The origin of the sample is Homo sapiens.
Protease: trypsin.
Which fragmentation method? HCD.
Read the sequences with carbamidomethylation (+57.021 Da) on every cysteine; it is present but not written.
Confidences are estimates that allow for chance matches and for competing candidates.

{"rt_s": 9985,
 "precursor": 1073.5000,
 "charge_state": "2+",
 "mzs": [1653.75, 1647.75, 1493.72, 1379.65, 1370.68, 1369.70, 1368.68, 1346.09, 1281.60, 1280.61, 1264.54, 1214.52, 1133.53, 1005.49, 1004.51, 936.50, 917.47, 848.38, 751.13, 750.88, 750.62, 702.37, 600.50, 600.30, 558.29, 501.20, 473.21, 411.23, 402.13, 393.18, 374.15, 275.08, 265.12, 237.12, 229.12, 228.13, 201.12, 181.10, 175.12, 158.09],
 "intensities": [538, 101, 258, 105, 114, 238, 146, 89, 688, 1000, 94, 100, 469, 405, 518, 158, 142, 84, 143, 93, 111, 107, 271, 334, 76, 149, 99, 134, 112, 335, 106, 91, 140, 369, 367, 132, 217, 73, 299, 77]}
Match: TYQVCNVFESSQNNWLR picked at isotope +1
Estimated confidence: 0.90
Modified residues: only the fixed ones
Backbone bonds with an ion: 11 of 16
Protein match: Ephrin type-B receptor 2 (EPHB2, P29323)
Position in protein: 58-74
Organism: Homo sapiens
Residues the ladder does not order: T1-Y2, S11-Q12, N13-L16
Peak annotations: 158.09: y1-NH3, 175.12: y1, 228.13: int. QV, 237.12: a2, 265.12: b2, 275.08: int. CN, 374.15: int. VCN, 393.18: b3, 702.37: y5, 917.47: y7, 1004.51: y8, 1133.53: y9, 1280.61: y10, 1379.65: y11, 1493.72: y12, 1653.75: y13